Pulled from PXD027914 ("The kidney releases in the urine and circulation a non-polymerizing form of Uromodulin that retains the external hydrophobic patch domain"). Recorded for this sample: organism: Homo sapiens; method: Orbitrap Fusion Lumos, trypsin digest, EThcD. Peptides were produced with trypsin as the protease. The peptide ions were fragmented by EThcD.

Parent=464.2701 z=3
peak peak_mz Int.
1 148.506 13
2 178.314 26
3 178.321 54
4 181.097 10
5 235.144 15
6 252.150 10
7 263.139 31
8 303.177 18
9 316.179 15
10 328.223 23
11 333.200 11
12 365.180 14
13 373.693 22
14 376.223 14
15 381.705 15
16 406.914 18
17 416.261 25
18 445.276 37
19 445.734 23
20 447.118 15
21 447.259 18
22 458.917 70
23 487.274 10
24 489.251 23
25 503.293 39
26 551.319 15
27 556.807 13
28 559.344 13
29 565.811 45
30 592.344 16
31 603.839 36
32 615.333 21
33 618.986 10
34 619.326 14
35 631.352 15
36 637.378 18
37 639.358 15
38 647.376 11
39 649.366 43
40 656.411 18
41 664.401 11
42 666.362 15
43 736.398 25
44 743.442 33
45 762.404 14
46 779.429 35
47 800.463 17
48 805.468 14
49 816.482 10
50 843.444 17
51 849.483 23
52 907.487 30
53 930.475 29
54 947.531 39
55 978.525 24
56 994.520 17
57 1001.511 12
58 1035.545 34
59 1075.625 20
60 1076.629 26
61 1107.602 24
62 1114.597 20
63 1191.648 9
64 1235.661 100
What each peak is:
- 445.276: c4
- 592.344: c5
- 603.839: y11²⁺
- 639.358: y12²⁺
- 649.366: c6
- 743.442: z7
- 800.463: z8
- 816.482: y8
- 947.531: z9
- 1075.625: z10
- 1076.629: z10+H
ID: LADKFGTLEGVIK - very strong, 99%
Modified residues: none; Formula: C64H107N15O19; Share of listed intensity explained: 20%; Observed mass: 1389.788 Da
Another precursor seems to contribute: YVLASLDQSLQR (3+, m/z 464.92): b2 263.139, y2 303.177, b3 376.223, y3 416.261, b4 447.259, y4 503.293, y5 631.352, b6 647.376, b7 762.404